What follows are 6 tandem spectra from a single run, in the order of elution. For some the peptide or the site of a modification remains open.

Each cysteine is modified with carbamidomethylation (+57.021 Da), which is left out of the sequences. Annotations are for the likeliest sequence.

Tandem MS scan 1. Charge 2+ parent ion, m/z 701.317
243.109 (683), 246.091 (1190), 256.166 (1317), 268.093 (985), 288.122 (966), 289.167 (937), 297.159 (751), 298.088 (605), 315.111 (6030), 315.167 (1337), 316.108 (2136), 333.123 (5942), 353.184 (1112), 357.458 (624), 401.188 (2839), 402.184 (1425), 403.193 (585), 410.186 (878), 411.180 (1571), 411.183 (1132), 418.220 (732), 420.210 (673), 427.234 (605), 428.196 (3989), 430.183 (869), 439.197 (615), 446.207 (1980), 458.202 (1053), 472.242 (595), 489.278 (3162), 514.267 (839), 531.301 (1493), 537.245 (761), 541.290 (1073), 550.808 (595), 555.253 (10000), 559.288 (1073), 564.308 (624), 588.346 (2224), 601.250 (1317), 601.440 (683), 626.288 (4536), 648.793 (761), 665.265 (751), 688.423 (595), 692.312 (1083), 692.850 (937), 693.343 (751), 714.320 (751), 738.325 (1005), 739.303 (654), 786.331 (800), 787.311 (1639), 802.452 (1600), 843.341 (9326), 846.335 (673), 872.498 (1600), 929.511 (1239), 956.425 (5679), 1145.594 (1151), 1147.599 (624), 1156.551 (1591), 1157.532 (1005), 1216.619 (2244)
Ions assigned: 243.11: y2 | 458.20: y4 | 555.25: y5 | 626.29: y6 | 786.33: y7 | 843.34: y8 | 956.43: y9 | 1156.55: y11 | 246.09: b2 | 333.12: b3 | 446.21: b4 | 559.29: b5 | 648.79: b12(2+) | 537.25: y5-H2O | 315.11: b3-H2O | 428.20: b4-H2O | 692.31: precursor-H2O(2+) | 315.17: internal NSL | 402.18: internal LGCA
Matches:
1) MNSLLGCAPSQHS - secure
Formula: C56H92N18O20S2
Calculated monoisotopic mass: 1400.6177 Da
Matched intensity: 54%
Probable co-eluting peptide: AIADTGANVVVTGGR, 2+, precursor 700.88. Ions: 256.17: b3 | 472.24: b5 | 489.28: y5 | 588.35: y6 | 872.50: y9 | 929.51: y10 | 1145.59: y12

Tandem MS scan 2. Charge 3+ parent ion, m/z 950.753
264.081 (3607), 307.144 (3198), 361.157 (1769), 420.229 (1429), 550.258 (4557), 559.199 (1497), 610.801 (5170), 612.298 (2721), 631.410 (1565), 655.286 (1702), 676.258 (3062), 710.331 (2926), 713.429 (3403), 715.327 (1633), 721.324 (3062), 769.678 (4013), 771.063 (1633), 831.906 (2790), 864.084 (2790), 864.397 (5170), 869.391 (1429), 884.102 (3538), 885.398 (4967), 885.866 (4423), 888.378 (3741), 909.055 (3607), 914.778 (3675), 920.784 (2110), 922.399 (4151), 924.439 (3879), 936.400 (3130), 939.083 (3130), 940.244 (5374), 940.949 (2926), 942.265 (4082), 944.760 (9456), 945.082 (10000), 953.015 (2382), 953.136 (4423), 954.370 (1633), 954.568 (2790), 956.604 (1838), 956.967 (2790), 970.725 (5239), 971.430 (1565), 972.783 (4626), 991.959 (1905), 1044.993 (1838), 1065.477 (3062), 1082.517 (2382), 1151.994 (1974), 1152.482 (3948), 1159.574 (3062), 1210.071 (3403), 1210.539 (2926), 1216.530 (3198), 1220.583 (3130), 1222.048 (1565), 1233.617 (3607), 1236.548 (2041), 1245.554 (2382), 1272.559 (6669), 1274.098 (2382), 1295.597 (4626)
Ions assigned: 307.14: y2 | 420.23: y3 | 721.32: y6 | 1082.52: y9 | 831.91: y14(2+) | 1245.55: y22(2+) | 361.16: b3 | 676.26: b6 | 1065.48: b19(2+) | 1272.56: b23(2+) | 1236.55: y22-H2O(2+) | 944.76: precursor-H2O(3+) | 945.08: precursor-NH3(3+)
Matches:
1) TCVADESHAGCDKSLHTLFGDELCK - probable
Formula: C117H184N34O43S3
Calculated monoisotopic mass: 2849.2419 Da
Matched intensity: 24%

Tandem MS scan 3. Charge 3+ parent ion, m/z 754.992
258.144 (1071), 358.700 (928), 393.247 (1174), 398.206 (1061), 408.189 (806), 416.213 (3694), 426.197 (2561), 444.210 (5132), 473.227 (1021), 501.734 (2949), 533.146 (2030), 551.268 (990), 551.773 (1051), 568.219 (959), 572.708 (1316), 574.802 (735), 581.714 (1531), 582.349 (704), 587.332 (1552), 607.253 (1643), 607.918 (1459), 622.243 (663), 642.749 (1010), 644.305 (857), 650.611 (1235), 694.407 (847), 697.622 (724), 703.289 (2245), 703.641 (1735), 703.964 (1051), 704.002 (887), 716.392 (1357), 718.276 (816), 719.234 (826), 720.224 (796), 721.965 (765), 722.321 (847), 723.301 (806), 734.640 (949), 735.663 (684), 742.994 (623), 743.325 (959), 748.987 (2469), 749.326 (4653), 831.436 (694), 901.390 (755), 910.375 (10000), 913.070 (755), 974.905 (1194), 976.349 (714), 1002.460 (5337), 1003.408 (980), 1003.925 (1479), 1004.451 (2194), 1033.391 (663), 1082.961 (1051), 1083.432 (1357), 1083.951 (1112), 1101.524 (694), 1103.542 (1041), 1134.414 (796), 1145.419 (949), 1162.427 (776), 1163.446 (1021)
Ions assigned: 393.25: y3 | 587.33: y5 | 473.23: y9(2+) | 1002.46: y10 | 501.73: y10(2+) | 1101.52: y11 | 551.27: y11(2+) | 644.31: y12(2+) | 910.38: y16(2+) | 974.91: y17(2+) | 1003.41: y18(2+) | 721.97: y20(3+) | 258.14: b3 | 444.21: b5 | 976.35: b9 | 1162.43: b10 | 426.20: b5-H2O | 416.21: a5 | 748.99: precursor-H2O(3+) | 533.15: internal PCCD | 551.77: y11(2+) isotope | 749.33: precursor-H2O(3+) isotope
Matches:
1) VGTGEPCCDWVGDDGAGHFVK - probable
Formula: C96H139N27O33S2
Calculated monoisotopic mass: 2261.9470 Da
Matched intensity: 54%

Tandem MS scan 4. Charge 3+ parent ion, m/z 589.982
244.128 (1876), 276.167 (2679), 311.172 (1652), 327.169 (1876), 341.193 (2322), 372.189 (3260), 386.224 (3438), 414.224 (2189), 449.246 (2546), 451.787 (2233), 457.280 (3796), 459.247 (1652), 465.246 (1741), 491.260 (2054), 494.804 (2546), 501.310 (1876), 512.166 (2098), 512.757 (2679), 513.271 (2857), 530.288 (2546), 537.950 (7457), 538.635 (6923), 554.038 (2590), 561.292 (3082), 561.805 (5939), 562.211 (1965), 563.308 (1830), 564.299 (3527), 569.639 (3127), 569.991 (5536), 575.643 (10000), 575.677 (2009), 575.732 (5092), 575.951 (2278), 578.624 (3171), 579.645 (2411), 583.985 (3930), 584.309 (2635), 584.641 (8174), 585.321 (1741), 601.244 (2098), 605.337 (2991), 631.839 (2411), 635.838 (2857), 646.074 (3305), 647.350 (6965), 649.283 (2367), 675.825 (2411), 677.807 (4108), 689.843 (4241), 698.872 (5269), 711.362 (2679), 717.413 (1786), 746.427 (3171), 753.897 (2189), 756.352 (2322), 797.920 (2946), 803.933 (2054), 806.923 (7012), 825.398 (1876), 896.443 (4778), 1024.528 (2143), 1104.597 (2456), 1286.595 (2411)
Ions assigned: 896.44: y8 | 1024.53: y9 | 753.90: b13(2+) | 583.99: precursor-H2O(3+) | 584.31: precursor-NH3(3+)
Matches:
1) EIKLEMKPPDIPDSR - uncertain

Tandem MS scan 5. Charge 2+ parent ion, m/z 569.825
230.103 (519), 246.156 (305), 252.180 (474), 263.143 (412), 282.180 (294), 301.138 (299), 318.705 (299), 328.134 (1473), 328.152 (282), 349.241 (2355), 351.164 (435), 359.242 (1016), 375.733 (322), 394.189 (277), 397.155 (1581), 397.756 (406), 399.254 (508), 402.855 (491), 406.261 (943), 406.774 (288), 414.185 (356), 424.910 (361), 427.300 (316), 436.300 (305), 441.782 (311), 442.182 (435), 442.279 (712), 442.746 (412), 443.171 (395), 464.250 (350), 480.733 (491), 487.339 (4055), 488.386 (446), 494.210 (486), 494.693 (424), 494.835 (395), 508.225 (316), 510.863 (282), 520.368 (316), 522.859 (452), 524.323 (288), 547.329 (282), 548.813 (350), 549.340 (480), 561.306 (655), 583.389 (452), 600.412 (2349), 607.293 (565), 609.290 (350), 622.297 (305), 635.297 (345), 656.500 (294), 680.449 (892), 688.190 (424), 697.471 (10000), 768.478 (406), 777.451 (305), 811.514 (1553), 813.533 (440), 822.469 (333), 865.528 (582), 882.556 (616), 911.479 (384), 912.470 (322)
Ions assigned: 246.16: y2 | 768.48: y7 | 865.53: y8 | 822.47: b7 | 561.31: precursor-NH3(2+)
Matches:
1) SWPVPRVAAR - uncertain

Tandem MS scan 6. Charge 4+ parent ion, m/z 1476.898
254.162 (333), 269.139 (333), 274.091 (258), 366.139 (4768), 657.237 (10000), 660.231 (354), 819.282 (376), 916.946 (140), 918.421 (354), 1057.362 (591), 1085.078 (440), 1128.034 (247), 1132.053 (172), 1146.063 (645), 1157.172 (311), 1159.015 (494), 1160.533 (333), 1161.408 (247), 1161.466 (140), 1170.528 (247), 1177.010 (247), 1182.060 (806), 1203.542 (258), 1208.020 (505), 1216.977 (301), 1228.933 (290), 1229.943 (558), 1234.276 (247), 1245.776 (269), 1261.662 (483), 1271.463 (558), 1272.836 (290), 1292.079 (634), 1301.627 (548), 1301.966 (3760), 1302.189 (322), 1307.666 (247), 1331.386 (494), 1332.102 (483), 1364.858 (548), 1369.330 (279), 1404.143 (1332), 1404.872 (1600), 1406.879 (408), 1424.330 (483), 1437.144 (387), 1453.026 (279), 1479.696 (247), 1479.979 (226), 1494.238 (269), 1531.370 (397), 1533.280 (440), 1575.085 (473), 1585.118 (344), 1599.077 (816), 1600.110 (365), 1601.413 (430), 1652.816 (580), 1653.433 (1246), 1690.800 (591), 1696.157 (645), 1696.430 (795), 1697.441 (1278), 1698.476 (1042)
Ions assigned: no ion series assigned
Matches: unidentified

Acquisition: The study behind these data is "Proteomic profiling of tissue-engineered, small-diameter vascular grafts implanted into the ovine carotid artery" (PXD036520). The sample derives from Ovis aries. Proteomic profiling of biodegradable small-diameter tissue-engineered vascular grafts explanted from the sheep carotid artery after long-term implantation, to find molecular signatures of graft remodelling or failure. Grafts are compared with intact contralateral carotid arteries from the same animals. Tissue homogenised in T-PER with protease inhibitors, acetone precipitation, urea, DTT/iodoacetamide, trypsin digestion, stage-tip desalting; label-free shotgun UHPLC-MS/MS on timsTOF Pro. Cleaved with trypsin. MS/MS acquired on timsTOF Pro.